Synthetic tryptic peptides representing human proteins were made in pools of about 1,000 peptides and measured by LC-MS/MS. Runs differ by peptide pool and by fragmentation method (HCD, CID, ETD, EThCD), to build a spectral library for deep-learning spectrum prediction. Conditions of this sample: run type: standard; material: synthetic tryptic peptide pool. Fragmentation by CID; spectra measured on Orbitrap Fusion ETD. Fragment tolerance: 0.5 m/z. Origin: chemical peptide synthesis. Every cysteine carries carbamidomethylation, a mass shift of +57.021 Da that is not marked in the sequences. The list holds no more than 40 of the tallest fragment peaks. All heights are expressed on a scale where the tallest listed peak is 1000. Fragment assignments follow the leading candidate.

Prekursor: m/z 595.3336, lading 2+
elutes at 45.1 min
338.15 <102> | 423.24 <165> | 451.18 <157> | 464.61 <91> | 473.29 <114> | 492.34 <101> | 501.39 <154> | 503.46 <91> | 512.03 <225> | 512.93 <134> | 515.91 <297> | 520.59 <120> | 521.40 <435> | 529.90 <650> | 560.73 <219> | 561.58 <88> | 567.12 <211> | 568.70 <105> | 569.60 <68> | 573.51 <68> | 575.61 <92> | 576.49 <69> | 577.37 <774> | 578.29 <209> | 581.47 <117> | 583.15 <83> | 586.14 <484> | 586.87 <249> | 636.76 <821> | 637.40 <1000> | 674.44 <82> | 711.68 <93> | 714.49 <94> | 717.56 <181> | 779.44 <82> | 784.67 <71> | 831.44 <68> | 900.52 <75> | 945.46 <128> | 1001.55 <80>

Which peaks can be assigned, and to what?
473.29 → y4
501.39 → y8++
529.90 → b9++
586.14 → parent-H2O++
714.49 → y6
717.56 → b6
831.44 → b7
900.52 → y7
945.46 → b8
1001.55 → y8

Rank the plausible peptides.
STTWKLNNLL
Est. probability: 0.99